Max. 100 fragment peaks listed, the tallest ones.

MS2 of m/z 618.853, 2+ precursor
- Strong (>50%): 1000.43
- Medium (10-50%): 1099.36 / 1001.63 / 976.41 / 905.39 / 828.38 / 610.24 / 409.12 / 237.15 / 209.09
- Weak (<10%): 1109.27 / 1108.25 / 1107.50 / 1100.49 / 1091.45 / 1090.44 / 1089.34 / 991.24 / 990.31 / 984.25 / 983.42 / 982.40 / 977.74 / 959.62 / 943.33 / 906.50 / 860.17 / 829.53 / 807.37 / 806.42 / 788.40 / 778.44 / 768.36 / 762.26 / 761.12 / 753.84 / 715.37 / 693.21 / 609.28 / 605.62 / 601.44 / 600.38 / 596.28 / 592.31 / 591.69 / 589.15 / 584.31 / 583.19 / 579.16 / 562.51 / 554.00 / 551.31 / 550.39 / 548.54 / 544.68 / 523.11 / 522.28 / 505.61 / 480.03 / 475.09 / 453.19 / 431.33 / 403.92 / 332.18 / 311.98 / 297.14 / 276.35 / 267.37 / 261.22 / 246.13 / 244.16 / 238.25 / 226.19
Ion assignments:
mz,ion
261.22,y2+ +NK
332.18,y3+ +A
431.33,y4+ +V
715.37,y7+ +GNI
828.38,y8+ +L
943.33,y9+ +D
1000.43,y10+ +G
1099.36,y11+ +V
237.15,b2+ +HV
409.12,b4+ +GD
522.28,b5+ +L
693.21,b7+ +GN
806.42,b8+ +I
905.39,b9+ +V
976.41,b10+ +A
1090.44,b11+ +N
983.42,y10-NH3+
209.09,a2+
523.11,b5+ 13C
807.37,b8+ 13C
829.53,y8+ 13C
906.50,b9+ 13C
984.25,y10-NH3+ 13C
1091.45,b11+ 13C
1100.49,y11+ 13C
Best match: HVGDLGNIVANK
Probability correct: 0.99
Alternatives: none
PTMs: none | Chemical formula: C53H89N17O17 | Intensity explained: 70% | Backbone bonds with an ion: 10 of 11 | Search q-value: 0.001 | Neutral mass: 1235.691 Da

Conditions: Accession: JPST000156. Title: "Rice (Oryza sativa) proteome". The sample was prepared from Oryza sativa. The protease used was trypsin. These spectra were measured on LTQ Orbitrap. Fragments were measured at unit resolution, so match them within 0.5 m/z.